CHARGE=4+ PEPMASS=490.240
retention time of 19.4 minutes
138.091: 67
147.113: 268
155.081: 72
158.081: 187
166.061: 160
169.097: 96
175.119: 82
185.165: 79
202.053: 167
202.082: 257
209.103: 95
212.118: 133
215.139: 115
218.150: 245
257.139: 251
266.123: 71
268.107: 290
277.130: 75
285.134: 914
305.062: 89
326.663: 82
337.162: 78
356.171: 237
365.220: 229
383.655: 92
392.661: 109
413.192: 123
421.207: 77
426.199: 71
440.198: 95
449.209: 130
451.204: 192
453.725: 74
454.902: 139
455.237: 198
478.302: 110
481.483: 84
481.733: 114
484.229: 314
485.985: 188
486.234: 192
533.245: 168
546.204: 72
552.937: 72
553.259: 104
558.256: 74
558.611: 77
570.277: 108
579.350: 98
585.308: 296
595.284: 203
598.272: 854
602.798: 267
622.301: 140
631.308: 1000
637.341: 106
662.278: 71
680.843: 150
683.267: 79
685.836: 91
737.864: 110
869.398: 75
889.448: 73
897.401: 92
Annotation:
147.113	y1
218.150	y2
365.220	y3
478.302	y4
579.350	y5
602.798	y10++
631.308	y11++
421.207	y11+++
680.843	y12++
737.864	y13++
558.611	y16+++
285.134	b2
356.171	b3
413.192	b4
484.229	b5
598.272	b6
622.301	y11-H2O++
257.139	a2
570.277	a6
485.985	parent-NH3++++
209.103	int. HA
215.139	int. TL
266.123	int. HAG
337.162	int. HAGA
486.234	parent-NH3++++ isotope
Peptide call: FHAGANVGC[Carbamidomethyl]GRDHTLFAK, probability 99%
Modifications: carbamidomethylation on C9
Formula: C85H128N28O24S
Calculated mass: 1956.9377 Da
Share of listed intensity explained: 57%
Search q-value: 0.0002
Precursor neutral mass: 1956.931 Da
Residues the ladder does not order: F1-H2, C9-H13

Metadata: Proteins were subjected to digestion with trypsin. Fragmentation mode: HCD.